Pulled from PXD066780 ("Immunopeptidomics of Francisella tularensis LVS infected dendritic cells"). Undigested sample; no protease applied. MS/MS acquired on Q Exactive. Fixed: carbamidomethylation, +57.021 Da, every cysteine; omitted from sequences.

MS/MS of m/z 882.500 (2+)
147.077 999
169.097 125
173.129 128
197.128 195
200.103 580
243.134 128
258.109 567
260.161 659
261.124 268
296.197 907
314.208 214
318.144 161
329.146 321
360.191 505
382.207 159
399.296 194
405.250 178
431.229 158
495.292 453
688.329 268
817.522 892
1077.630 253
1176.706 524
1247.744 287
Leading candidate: LSLLYKVPYVAQEIQ, probability 99%
Modified residues: none
Cleavages seen: 7 of 14
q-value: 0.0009
Measured neutral mass: 1762.985 Da
Peaks accounted for:
147.077 999 y1
169.097 125 unknown
173.129 128 a2
197.128 195 int. VP
200.103 580 int. AQ
243.134 128 y2-NH3
258.109 567 int. QE
260.161 659 y2
261.124 268 int. PY
296.197 907 b3-H2O
314.208 214 b3
318.144 161 unknown
329.146 321 int. AQE
360.191 505 int. VPY
382.207 159 unknown
399.296 194 unknown
405.250 178 int. LYK
431.229 158 int. PYVA
495.292 453 unknown
688.329 268 int. PYVAQE
817.522 892 b7
1077.630 253 b9
1176.706 524 b10
1247.744 287 b11